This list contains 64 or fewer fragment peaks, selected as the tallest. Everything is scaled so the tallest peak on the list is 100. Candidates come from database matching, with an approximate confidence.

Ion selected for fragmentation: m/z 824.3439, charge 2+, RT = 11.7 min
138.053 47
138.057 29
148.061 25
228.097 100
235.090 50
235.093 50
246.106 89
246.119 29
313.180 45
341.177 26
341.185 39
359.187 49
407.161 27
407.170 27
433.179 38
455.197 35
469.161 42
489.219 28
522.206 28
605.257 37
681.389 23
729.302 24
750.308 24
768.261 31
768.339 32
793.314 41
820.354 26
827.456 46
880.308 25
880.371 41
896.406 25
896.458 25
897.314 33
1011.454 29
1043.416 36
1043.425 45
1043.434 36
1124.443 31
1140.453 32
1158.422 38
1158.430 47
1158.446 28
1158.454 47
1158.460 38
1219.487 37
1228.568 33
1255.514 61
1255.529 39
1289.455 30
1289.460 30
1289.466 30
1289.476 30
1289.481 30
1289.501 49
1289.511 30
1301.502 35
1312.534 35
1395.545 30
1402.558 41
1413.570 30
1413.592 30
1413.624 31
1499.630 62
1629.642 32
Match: SGTLMDYKDDEGTSE - secure
Mods: none
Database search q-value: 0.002
Source protein: Tyrosine-protein kinase JAK1 (JAK1, P23458)
Location: 599-613
Fragment ions:
* 148.061 = y1
* 228.097 = b3-H2O
* 235.093 = y2
* 246.106 = b3
* 341.185 = b4-H2O
* 359.187 = b4
* 522.206 = y5
* 605.257 = b6
* 750.308 = b7-H2O
* 768.339 = b7
* 880.371 = y8
* 896.406 = b8
* 1011.454 = b9
* 1043.416 = y9
* 1140.453 = y10-H2O
* 1158.446 = y10
* 1255.514 = b11
* 1289.481 = y11
* 1312.534 = b12
* 1395.545 = b13-H2O
* 1402.558 = y12
* 1413.592 = b13

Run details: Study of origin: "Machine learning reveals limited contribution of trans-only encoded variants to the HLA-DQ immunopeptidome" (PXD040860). The biological source of the sample is Homo sapiens. Recorded for this sample: run type: fraction series; strain: IHW09004; material: HLA-homozygous B lymphoblastoid cells; medium: RPMI with 15% fetal bovine serum and sodium pyruvate; extract: HLA-DQ-bound peptides (SPVL3 antibody affinity eluate); fraction: RP-HPLC fraction 18. Digestion enzyme: none used. Mass spectrometer used: TripleTOF 5600.